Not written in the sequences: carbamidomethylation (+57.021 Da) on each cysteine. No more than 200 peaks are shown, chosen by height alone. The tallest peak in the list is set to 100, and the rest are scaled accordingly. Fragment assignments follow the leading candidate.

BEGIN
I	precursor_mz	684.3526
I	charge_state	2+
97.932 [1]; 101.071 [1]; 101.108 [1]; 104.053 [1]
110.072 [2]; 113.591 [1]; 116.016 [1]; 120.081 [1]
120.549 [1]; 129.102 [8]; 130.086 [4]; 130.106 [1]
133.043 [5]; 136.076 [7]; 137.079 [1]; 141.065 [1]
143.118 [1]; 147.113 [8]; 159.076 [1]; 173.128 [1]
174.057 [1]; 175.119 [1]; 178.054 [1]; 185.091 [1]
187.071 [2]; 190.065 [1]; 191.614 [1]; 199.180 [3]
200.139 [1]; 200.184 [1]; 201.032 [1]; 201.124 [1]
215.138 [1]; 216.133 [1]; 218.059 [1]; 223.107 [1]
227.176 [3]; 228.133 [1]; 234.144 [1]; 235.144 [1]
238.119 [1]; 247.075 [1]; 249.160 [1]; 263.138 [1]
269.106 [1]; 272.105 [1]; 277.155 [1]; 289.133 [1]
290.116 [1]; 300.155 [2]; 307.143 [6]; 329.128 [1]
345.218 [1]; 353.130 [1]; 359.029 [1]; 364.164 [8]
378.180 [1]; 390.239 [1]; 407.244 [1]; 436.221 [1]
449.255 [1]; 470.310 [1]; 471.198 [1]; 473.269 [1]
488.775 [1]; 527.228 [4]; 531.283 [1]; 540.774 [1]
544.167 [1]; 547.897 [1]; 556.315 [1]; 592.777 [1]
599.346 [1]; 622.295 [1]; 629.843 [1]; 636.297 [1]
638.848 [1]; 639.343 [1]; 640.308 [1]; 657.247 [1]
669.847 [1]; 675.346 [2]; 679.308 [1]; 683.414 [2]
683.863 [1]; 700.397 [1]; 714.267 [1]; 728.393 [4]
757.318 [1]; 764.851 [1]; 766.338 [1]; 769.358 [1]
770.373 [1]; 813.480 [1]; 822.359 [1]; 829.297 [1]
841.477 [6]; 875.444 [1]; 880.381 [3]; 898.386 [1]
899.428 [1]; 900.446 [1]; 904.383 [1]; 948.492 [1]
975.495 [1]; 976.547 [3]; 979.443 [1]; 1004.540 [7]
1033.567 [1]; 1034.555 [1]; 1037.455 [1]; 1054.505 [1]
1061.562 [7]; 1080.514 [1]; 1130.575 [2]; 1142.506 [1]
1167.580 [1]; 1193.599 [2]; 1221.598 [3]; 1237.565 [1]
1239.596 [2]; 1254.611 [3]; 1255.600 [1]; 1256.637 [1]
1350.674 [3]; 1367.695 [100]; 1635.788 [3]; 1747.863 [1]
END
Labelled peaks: y1 = 147.113 | y2 = 307.143 | y3 = 364.164 | y4 = 527.228 | y5 = 640.308 | y6 = 769.358 | y8 = 1054.505 | y9 = 1167.580 | y10 = 1254.611 | b2 = 201.124 | b4 = 470.310 | b5 = 599.346 | b6 = 728.393 | b7 = 841.477 | b8 = 1004.540 | b9 = 1061.562 | b9++ = 531.283 | b10 = 1221.598 | y1-H2O = 129.102 | y1-NH3 = 130.086 | y2-H2O = 289.133 | y2-NH3 = 290.116 | y7-H2O = 880.381 | a2 = 173.128 | a6 = 700.397 | a7 = 813.480 | a8 = 976.547 | a9 = 1033.567 | a10 = 1193.599 | parent-H2O++ = 675.346 | parent = 1367.695 | K immonium = 101.108 | C(cam) immonium = 133.043 | Y immonium = 136.076 | y1-H2O isotope = 130.106 | Y immonium isotope = 137.079
Best match: ISLREELYGCK (99%)
Elemental formula: C59H98N16O19S | Calculated mass: 1366.6915 Da | Intensity explained: 77% | Backbone bonds with an ion: 10 of 10 | Measured neutral mass: 1366.691 Da | Residues whose order the peaks leave open: none

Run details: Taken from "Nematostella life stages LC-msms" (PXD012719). Material from Nematostella vectensis was analysed. The protease here was trypsin. Measured on Q Exactive. Peaks come from MaxQuant's processed lists, in which most multiply charged fragments are given as 1+.